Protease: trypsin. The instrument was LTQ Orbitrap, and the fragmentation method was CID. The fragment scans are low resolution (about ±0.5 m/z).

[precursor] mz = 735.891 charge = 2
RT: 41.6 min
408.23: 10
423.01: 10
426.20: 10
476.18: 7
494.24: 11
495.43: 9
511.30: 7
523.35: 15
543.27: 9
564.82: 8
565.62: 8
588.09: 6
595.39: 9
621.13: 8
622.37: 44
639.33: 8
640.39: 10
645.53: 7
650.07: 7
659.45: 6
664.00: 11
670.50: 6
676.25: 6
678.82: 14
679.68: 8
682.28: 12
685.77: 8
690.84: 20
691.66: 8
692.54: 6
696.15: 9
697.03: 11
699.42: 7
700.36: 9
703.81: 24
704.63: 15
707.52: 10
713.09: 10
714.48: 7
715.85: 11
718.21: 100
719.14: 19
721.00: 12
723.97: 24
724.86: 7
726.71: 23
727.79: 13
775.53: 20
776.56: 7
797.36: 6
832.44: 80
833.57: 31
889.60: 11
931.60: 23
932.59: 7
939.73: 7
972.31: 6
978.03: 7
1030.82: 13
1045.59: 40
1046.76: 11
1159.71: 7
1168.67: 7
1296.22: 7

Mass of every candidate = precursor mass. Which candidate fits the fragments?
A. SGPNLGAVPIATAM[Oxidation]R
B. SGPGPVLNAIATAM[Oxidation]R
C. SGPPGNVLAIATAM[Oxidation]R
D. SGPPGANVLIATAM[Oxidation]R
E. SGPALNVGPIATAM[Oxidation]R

SGPALNVGPIATAM[Oxidation]R, candidate E. For the b and y ions, the match counts are 9 for A, 8 for B, 7 for C, 7 for D and 15 for E.

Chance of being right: 99%
Peaks accounted for: 408.23 b5-H2O+, 426.20 b5+, 476.18 y4-H2O+, 494.24 y4+, 523.35 b6-NH3+ or y10++, 622.37 b7-NH3+, 639.33 b7+, 664.00 y13++, 775.53 y7+, 832.44 y8+, 833.57 y8+ M+1, 889.60 b10-NH3+, 931.60 y9+, 932.59 y9+ M+1, 1045.59 y10+, 1046.76 y10+ M+1